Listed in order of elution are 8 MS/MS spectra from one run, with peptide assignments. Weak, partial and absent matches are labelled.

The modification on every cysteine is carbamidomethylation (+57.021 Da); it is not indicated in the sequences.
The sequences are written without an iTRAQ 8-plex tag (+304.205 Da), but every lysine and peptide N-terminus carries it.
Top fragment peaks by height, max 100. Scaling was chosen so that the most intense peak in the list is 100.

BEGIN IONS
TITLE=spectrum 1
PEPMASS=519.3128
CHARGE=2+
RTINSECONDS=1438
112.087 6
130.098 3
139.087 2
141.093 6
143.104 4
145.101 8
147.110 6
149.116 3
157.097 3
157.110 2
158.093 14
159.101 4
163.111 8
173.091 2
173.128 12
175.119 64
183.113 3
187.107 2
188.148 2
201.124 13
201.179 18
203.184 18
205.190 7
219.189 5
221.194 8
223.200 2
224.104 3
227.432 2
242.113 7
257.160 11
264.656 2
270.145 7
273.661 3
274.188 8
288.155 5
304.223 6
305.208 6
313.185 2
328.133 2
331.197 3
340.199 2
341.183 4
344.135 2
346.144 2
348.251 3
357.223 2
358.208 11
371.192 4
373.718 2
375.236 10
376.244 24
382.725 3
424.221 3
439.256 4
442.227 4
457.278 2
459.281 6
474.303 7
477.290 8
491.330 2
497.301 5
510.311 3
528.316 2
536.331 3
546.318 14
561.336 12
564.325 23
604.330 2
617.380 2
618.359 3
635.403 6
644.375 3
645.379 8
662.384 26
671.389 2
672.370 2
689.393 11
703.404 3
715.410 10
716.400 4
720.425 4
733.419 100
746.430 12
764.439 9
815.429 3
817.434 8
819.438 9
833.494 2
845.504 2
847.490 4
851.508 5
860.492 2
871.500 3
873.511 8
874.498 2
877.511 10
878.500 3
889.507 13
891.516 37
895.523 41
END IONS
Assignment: ATSVTVR [0.90]
Chemical formula: C37[13C]7H80N13[15N]O14; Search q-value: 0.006
Fragment ions: immonium R-NH3 112.087, y1-H2O 157.110, y1-NH3 158.093, y1 175.119, y2-NH3 257.160, TSV-H2O internal 270.145, y2 274.188, TSV internal 288.155, a1 348.251, y3-H2O 357.223, y3-NH3 358.208, y3 375.236, b1 376.244, y4-NH3 457.278, b2-H2O 459.281, y4 474.303, b2 477.290, parent-H2O++ 510.311, a3 536.331, b3-H2O 546.318, y5 561.336, b3 564.325, y6-H2O 644.375, b4-H2O 645.379, y6 662.384, b5-H2O 746.430, b5 764.439, b6-H2O 845.504

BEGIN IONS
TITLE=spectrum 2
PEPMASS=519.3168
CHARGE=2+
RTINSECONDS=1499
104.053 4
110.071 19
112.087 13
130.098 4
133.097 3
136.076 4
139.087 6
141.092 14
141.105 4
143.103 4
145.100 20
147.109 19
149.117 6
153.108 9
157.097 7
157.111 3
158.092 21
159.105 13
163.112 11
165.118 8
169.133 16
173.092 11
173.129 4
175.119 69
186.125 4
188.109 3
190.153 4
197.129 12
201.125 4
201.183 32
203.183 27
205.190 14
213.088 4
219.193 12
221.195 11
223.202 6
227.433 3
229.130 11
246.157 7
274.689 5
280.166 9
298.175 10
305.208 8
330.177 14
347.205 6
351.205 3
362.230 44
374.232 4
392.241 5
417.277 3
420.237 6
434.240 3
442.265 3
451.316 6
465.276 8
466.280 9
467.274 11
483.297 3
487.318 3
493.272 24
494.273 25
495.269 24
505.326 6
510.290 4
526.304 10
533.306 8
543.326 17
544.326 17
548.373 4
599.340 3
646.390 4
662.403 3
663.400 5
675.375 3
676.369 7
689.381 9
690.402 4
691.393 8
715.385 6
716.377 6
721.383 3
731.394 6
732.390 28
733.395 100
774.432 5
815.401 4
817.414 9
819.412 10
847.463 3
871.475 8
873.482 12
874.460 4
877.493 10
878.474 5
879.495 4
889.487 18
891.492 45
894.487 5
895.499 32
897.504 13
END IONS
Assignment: SIVSTAR [0.90]
Chemical formula: C37[13C]7H80N13[15N]O14; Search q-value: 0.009
Fragment ions: immonium R-NH3 112.087, y1-NH3 158.092, y1 175.119, y2-NH3 229.130, y2 246.157, y3-NH3 330.177, y3 347.205, b1 392.241, y4 434.240, b2-H2O 487.318, b2 505.326, y5 533.306, y6 646.390

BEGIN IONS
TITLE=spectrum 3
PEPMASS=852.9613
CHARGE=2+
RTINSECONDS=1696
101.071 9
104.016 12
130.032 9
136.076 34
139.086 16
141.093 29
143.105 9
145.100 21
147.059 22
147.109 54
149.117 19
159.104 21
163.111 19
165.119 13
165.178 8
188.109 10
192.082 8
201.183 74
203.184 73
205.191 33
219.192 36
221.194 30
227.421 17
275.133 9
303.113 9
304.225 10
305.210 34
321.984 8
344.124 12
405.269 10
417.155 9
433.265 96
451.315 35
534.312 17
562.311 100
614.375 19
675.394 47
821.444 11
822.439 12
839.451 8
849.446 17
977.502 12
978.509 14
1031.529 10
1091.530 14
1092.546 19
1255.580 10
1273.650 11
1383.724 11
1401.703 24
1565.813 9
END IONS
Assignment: not identified

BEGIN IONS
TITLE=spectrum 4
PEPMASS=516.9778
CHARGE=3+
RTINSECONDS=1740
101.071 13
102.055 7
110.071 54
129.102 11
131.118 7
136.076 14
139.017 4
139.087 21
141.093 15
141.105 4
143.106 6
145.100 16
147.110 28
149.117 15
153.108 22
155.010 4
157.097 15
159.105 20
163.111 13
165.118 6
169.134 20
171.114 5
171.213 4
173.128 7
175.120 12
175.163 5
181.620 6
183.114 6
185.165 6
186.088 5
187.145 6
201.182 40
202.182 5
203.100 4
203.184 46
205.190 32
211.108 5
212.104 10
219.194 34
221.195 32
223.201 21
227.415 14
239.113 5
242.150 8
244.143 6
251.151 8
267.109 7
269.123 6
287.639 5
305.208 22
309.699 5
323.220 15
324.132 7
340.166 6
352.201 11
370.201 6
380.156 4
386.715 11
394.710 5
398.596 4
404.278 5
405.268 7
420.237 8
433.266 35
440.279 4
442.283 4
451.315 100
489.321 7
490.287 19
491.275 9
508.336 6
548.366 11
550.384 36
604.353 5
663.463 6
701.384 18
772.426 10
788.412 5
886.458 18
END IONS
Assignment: QGPNANLVK [0.90]
Chemical formula: C54[13C]14H117N19[15N]2O19; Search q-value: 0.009
Fragment ions: immonium Q 101.071, GPN internal 269.123, whole tag 305.208, a1 405.268, b1 433.266, y1 451.315, b2 490.287, y2 550.384, y3 663.463, b4 701.384, b5 772.426, b6 886.458

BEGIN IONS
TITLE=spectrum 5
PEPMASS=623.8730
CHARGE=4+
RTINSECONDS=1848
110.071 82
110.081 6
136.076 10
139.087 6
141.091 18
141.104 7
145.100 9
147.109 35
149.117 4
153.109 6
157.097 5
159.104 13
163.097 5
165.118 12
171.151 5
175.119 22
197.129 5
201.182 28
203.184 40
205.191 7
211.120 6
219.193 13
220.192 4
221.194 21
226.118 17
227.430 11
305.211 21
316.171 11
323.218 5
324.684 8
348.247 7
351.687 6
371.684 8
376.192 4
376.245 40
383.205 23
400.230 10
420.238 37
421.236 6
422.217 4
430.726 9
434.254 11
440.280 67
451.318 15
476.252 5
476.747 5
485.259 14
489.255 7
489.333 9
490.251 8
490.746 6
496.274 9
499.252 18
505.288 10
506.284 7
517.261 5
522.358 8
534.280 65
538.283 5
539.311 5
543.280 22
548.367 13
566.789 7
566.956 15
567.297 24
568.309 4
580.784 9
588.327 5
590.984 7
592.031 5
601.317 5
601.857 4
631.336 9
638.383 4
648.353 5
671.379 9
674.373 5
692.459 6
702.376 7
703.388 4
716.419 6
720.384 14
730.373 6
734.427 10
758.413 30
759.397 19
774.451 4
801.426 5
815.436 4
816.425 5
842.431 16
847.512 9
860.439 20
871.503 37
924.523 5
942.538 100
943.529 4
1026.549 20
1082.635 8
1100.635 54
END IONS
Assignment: no reliable match

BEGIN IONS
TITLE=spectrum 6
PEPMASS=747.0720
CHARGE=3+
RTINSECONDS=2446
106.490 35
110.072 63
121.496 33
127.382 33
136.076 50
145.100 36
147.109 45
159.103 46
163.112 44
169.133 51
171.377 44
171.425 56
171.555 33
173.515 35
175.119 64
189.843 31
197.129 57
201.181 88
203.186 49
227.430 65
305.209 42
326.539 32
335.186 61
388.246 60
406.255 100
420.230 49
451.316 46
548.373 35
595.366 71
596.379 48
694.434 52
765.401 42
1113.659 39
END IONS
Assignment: no confident match

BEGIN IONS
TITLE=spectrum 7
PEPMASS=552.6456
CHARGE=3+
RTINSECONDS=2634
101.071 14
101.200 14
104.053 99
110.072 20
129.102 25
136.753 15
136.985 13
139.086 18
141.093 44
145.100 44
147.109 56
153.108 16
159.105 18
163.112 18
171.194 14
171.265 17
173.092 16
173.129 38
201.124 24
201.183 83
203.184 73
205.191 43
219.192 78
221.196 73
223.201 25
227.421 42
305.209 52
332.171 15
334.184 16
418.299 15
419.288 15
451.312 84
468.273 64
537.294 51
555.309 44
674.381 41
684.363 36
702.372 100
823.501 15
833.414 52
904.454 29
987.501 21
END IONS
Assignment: YSFMATVTK [0.90]
Chemical formula: C62[13C]14H122N16[15N]2O20S; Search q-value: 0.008
Fragment ions: immonium M 104.053, whole tag 305.209, y1 451.312, b1 468.273, b2-H2O 537.294, b2 555.309, a3 674.381, b3-H2O 684.363, b3 702.372, b4 833.414, b5 904.454, b6-H2O 987.501

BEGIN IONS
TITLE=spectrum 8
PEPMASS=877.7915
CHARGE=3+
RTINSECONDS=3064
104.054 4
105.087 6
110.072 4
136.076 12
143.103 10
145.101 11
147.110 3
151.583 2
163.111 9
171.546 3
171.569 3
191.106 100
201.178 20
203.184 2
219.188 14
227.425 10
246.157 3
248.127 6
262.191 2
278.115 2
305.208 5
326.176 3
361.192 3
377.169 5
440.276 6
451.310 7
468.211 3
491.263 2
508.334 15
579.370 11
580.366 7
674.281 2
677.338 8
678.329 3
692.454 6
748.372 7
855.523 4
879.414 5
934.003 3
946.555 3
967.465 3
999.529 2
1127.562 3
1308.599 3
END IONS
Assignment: no confident match

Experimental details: The sample analysed here came from Capra hircus. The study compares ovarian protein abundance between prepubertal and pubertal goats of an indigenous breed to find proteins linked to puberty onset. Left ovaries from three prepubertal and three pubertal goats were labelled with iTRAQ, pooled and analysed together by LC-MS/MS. Recorded for this sample: strain: Anhui white goat; material: ovary; itraq mix: prepubertal and pubertal ovaries. Cleaved with trypsin. Spectra were acquired on Q Exactive HF.